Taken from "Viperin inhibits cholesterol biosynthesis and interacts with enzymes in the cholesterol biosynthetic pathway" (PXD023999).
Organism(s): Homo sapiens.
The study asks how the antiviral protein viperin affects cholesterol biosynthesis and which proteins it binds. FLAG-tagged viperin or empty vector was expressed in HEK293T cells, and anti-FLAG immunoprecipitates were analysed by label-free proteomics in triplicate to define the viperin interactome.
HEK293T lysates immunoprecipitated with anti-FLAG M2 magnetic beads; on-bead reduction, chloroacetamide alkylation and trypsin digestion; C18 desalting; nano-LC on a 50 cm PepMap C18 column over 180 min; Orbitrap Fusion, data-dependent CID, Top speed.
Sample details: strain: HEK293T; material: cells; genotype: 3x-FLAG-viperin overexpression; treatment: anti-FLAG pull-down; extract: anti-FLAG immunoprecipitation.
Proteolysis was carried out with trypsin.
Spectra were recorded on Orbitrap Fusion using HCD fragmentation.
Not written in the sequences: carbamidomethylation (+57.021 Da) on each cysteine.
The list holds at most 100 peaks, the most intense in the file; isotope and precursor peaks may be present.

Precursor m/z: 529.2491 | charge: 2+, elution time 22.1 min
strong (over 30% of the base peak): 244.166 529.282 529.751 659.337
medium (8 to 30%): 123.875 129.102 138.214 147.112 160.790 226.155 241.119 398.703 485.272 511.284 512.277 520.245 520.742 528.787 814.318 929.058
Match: SSSHSSPGSPK (prob. 99%)
PTMs: none; Formula: C42H68N14O18; Calculated mass: 1056.4836 Da; Precursor mass error: +0.0 ppm; Explained intensity: 47%; Protein match: Zinc finger CCHC domain-containing protein 8 (ZCCHC8, Q6NZY4); Residues: 419-429; Protein's organism: Homo sapiens; Neutral mass: 1056.484 Da; Order not fixed by the main ion series: P7-S9
Explained peaks: 244.166 y2, 659.337 y7, 129.102 y1-18, 520.245 p-18^2+, 398.703 y8^2+, 485.272 y5, 520.742 p-18^2+ 13C, 226.155 y2-18, 147.112 y1